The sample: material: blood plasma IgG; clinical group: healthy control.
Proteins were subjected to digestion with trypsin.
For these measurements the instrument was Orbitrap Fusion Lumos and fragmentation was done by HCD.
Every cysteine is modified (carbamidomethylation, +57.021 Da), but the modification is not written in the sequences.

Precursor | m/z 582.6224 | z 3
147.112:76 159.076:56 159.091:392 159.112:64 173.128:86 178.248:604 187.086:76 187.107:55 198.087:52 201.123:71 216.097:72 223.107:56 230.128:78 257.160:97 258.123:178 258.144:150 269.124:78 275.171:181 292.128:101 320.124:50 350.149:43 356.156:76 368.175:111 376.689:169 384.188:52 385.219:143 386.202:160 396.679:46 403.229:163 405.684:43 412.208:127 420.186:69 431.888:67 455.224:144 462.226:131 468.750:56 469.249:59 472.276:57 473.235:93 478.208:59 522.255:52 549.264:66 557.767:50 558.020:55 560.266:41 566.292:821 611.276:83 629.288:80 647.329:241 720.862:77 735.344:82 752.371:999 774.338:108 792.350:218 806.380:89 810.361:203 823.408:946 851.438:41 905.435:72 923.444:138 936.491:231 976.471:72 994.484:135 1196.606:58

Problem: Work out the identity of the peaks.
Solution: y1 at 147.112, y2 at 275.171, y3 at 403.229, y4 at 566.292, y5 at 752.371, y5++ at 376.689, y6 at 823.408, y6++ at 412.208, y7 at 936.491, y7++ at 468.750, b2 at 159.076, b5 at 473.235, b6 at 560.266, b8 at 810.361, b9 at 923.444, b10 at 994.484, y2-H2O at 257.160, y2-NH3 at 258.144, y3-H2O at 385.219, y3-NH3 at 386.202, y4-NH3 at 549.264, y5-NH3 at 735.344, y5-NH3++ at 368.175, y6-NH3 at 806.380, b3-H2O at 269.124, b4-H2O at 356.156, b5-H2O at 455.224, b7-H2O at 629.288, b8-H2O at 792.350, b9-H2O at 905.435, b10-H2O at 976.471, SV-CO internal at 159.112, SV internal at 187.107, SQ-H2O internal at 198.087, SQ internal at 216.097, AW-CO internal at 230.128, AW internal at 258.123, YQ internal at 292.128, WY internal at 350.149, YQQ internal at 420.186, WYQ internal at 478.208, Imm-W at 159.091, y7++ iso1 at 469.249

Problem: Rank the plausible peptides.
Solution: ASQSVSSYLAWYQQK
Certainty: 99%

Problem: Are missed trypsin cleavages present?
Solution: Count: 0.

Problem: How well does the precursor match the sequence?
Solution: A theoretical m/z of 582.6213 puts the error at +1.9 ppm.